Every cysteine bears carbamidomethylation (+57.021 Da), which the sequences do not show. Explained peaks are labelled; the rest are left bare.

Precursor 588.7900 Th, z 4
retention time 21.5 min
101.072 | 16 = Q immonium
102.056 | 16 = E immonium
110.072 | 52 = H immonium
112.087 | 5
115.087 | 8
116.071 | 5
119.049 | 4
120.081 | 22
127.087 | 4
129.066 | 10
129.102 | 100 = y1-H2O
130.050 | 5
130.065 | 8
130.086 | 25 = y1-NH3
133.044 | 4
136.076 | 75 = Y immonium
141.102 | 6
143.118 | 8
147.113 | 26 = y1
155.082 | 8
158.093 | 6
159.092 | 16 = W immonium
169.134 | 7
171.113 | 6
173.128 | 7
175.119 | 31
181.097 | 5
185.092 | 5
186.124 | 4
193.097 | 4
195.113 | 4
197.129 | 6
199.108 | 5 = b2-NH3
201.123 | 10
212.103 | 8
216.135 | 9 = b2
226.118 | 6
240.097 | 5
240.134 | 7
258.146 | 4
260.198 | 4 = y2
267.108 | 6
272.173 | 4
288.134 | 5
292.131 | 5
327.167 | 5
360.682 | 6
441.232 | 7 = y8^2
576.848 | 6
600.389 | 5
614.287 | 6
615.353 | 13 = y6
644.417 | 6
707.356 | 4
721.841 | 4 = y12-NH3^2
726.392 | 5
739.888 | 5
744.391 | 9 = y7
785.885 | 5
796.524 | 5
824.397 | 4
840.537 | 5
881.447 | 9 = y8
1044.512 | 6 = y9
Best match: KSKEEYQQTWYHEGPNSLK
ID confidence: 90%
Formula: C105H154N28O34
Monoisotopic mass: 2351.1182 Da
Mass error: +5.4 ppm
Intensity explained: 56%
From protein: U4/U6 small nuclear ribonucleoprotein Prp4 (PRPF4, O43172)
Observed mass: 2351.131 Da
Residues whose order the peaks leave open: K1-S2, K3-W10, G14-S17

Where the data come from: This sample is of Homo sapiens origin. Conditions of this sample: material: peripheral blood mononuclear cells; treatment: inflammatory stimulation; extract: nuclear proteins; method: Q Exactive LC-MS/MS. The digesting enzyme was trypsin. Fragmentation was carried out by HCD.